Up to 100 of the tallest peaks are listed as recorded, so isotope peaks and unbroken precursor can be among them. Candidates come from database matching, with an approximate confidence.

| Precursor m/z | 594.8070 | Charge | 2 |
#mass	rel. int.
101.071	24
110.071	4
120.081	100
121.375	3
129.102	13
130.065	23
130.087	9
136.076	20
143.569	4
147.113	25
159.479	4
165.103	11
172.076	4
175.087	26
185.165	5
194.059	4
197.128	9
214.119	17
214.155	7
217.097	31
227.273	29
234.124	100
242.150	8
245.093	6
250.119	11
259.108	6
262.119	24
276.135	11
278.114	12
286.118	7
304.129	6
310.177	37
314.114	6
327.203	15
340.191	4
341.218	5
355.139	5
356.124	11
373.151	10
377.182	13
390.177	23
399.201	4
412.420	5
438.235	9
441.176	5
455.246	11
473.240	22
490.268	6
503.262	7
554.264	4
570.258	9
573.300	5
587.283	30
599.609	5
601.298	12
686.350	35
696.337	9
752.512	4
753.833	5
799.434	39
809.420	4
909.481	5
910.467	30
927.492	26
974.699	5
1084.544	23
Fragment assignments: y1 = 147.113; y2 = 310.177; y3 = 473.240; y4 = 587.283; y5 = 686.350; y6 = 799.434; y7 = 927.492; b2 = 262.119; b3 = 390.177; b4 = 503.262; y1-H2O = 129.102; y1-NH3 = 130.087; y4-NH3 = 570.258; y7-NH3 = 910.467; b2-NH3 = 245.093; b3-NH3 = 373.151; a2 = 234.124; internal-VN = 214.119; internal-QL-CO = 214.155; internal-QL = 242.150; internal-NY-CO = 250.119; internal-FQ = 276.135; internal-NY = 278.114; internal-LVN = 327.203; internal-QLV = 341.218; internal-VNY = 377.182; internal-NYY = 441.176; internal-LVNY = 490.268; imm Q = 101.071; imm F = 120.081; imm Y = 136.076
First choice: NFQLVNYYK
Confidence: 99%
Could also be: none
Modifications: none; Chemical formula: C57H81N13O15; Mass error: +1.6 ppm; Observed mass: 1187.599 Da

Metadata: Digestion enzyme: trypsin. Fragmentation was done with HCD.